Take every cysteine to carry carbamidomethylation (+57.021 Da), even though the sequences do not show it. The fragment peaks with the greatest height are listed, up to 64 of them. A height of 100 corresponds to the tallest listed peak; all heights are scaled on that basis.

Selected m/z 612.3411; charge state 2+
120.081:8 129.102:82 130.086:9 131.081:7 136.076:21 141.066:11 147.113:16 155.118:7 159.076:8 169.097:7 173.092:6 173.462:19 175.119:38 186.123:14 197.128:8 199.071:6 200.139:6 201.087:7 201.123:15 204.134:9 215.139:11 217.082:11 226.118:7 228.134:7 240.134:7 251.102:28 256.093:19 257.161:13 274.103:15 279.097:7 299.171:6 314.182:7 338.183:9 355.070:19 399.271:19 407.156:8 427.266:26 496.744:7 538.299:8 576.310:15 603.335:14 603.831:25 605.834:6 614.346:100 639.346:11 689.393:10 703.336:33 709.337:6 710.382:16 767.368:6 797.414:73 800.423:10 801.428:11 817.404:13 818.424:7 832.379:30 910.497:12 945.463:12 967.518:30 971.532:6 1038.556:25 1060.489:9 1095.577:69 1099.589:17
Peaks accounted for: y1 +R (175.12), y4 +YTV (538.30), y5 +T (639.35), y6 +A (710.38), y7 +S (797.41), y8 +I (910.50), y9 +G (967.52), y10 +A (1038.56), y11 +G (1095.58), b2 +KG (186.12), b3 +A (257.16), b4 +G (314.18), b5 +I (427.27), b2-NH3 (169.10), b3-NH3 (240.13), a5 (399.27), prec-H2O^2+ (603.34), prec-NH3^2+ (603.83), GAGI internal (299.17), immonium Y (136.08)
Best candidate: KGAGISATYTVR (confident, 99%)
PTMs: none
Calculated monoisotopic mass: 1222.6670 Da
Precursor error: +0.5 ppm
Cleavages seen: 9 of 11
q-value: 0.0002

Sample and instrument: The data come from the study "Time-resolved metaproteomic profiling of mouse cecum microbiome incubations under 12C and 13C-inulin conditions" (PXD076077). Proteolysis was carried out with trypsin. MS/MS on Orbitrap Fusion, fragmentation by HCD.